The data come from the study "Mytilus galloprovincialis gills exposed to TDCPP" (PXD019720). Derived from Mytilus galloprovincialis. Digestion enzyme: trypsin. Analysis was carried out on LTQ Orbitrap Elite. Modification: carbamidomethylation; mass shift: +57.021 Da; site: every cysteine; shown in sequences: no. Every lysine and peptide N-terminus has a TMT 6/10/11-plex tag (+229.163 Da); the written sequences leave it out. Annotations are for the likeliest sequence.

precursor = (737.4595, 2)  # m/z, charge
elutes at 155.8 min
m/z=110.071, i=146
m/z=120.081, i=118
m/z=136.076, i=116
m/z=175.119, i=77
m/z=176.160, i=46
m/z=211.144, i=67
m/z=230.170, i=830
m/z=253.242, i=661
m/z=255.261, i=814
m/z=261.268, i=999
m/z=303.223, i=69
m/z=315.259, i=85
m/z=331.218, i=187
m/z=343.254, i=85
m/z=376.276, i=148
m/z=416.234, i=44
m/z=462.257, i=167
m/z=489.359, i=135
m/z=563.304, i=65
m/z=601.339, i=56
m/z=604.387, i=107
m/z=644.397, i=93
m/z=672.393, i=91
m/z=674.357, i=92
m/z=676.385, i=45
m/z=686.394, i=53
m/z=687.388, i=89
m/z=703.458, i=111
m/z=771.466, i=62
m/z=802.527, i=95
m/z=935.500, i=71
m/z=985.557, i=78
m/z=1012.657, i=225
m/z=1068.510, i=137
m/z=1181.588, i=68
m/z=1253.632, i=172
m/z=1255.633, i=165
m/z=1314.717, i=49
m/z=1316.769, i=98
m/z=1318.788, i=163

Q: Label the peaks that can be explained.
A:
y1: 376.276
y2: 489.359
y3: 604.387
y4: 703.458
y5: 802.527
y7: 1012.657
b1: 331.218
b2: 462.257
b4: 672.393
b5: 771.466
b7: 985.557
a1: 303.223
a4: 644.397
intact tag: 230.170

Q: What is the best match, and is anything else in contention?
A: TMPLVVDLK (0.99)

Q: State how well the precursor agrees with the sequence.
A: The theoretical m/z is 737.4594, which gives an error of +0.2 ppm.

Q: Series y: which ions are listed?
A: y1, y2, y3, y4, y5 and y7.

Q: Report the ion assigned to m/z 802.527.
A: The annotation at m/z 802.527 is y5, which stands for the last 5 residues (VVDLK), charge 1+.

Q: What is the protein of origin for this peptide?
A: Dynein heavy chain, axonemal (MGAL_10B063052, A0A8B6HBF9), residues 1400 to 1408.